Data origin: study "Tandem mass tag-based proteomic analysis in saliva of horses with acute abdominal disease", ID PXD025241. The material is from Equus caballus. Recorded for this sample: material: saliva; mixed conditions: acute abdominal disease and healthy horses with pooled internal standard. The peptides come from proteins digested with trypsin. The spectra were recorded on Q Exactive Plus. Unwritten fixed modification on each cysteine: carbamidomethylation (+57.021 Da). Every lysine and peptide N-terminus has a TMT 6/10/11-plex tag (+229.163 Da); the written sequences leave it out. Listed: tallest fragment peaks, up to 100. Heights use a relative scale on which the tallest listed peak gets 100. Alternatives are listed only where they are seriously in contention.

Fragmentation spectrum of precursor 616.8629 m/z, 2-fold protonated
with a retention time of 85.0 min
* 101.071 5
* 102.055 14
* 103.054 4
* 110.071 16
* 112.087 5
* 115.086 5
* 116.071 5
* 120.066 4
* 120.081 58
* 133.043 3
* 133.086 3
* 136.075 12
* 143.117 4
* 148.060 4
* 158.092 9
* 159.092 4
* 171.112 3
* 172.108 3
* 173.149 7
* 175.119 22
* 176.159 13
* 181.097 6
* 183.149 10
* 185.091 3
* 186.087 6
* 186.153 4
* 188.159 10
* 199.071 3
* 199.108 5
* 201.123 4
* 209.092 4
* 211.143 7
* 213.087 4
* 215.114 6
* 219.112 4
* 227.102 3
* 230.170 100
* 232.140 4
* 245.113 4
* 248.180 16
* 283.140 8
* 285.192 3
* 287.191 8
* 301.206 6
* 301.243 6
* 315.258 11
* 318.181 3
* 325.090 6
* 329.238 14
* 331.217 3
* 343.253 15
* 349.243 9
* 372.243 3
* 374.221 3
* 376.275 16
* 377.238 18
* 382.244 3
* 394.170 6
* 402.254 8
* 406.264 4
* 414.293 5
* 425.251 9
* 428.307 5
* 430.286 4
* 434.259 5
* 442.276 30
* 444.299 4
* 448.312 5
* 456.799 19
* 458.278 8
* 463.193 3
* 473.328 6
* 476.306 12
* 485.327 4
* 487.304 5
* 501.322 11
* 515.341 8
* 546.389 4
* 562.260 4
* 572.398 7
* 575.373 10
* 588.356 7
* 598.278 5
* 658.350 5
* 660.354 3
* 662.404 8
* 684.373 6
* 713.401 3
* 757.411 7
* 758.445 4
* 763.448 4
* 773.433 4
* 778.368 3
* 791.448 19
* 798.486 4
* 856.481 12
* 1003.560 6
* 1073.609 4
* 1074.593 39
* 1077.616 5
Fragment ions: 230.170 [cleaved tag]; 120.081 [imm(F)]; 442.276 [y4]; 175.119 [y1]; 791.448 [b5]; 377.238 [b1]; 102.055 [imm(E)]; 856.481 [y8]; 476.306 [b2]; 575.373 [b3]; 349.243 [a1]; 158.092 [y1-17]; 425.251 [y4-17]; 662.404 [b4]; 757.411 [y7]; 215.114 [y2-17]; 658.350 [y6]; 112.087 [imm(R-17)]; 448.312 [a2]; 763.448 [a5]; 232.140 [y2]; 773.433 [b5-18]
Candidates, best first:
1. FVVSEPLGR, probability 99%
Theoretical neutral mass: 1231.7128 Da
Precursor error: -1.2 ppm
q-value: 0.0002
Species: Equus caballus
Cleavage: one end was not made by the enzyme